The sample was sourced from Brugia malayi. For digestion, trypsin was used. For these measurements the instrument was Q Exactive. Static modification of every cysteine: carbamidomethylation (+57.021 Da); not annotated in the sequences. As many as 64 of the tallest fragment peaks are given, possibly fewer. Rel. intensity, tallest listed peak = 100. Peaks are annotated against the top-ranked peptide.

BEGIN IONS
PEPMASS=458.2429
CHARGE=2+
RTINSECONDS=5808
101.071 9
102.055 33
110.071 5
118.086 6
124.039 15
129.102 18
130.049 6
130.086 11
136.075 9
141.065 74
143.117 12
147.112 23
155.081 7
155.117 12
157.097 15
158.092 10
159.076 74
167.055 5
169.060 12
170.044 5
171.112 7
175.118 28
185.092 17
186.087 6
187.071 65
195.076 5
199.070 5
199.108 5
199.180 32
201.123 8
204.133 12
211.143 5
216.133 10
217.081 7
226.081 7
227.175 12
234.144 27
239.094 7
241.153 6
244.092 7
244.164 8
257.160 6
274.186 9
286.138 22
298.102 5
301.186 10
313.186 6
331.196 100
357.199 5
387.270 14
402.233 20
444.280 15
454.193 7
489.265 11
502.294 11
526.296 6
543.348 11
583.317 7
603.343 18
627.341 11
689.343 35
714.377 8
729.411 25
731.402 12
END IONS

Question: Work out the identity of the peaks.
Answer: y1+ +K at 147.11 | y2+ +S at 234.14 | y3+ +P at 331.20 | y4+ +I at 444.28 | y5+ +V at 543.35 | y7+ +GE at 729.41 | b2+ +GE at 187.07 | b3+ +G at 244.09 | y1-H2O+ at 129.10 | y1-NH3+ at 130.09 | y2-H2O+ at 216.13 | y3-H2O+ at 313.19 | b2-H2O+ at 169.06 | b3-H2O+ at 226.08 | b5-H2O+ at 454.19 | a2+ at 159.08 | internal GEV at 286.14 | E immonium at 102.06

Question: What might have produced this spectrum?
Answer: GEGEVIPSK
Posterior probability: 0.99

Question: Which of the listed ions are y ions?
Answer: y1, y2, y3, y4, y5 and y7.

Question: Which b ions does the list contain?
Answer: b2 and b3.